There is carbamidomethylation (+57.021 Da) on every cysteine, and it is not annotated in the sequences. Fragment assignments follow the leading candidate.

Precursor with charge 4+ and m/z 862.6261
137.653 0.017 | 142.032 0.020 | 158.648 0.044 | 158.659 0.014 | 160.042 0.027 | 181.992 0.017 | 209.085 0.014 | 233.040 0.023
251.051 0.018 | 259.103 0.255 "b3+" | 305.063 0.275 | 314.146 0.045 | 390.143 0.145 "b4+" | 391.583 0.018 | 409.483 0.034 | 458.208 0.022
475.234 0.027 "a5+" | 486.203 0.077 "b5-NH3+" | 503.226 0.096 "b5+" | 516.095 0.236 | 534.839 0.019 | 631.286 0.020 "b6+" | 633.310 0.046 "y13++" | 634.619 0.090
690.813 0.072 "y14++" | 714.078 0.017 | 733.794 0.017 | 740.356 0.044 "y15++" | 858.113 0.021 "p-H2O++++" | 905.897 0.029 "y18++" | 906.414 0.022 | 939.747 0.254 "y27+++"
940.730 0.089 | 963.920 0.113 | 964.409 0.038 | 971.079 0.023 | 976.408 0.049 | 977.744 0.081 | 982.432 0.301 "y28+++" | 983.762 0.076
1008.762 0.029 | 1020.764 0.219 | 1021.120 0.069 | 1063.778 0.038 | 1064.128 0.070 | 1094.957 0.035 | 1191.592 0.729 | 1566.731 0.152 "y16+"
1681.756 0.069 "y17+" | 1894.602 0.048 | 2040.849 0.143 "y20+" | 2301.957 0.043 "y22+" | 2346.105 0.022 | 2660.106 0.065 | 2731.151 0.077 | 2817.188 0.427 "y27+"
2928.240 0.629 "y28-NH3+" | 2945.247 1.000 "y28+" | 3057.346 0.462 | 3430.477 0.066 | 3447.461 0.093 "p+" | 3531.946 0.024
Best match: SGNMIQSANDKNFDDEDSVDGNRPSSASSTSSK
ID confidence: 90%
Molecular formula: C135H215N43O61S | Theoretical neutral mass: 3446.4764 Da | Bond coverage: 12 of 32 | Neutral mass: 3446.475 Da

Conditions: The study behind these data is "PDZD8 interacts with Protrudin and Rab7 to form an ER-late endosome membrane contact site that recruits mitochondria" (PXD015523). In terms of species, the sample is from Homo sapiens. Conditions of this sample: strain: HCT116; material: cells; treatment: DSP crosslinking; extract: immunoprecipitation, on-bead tryptic digest. Digestion protease: trypsin. The measurements were made on Q Exactive Plus. Processing: isotope clusters collapsed and converted to charge 1; other peaks left as measured.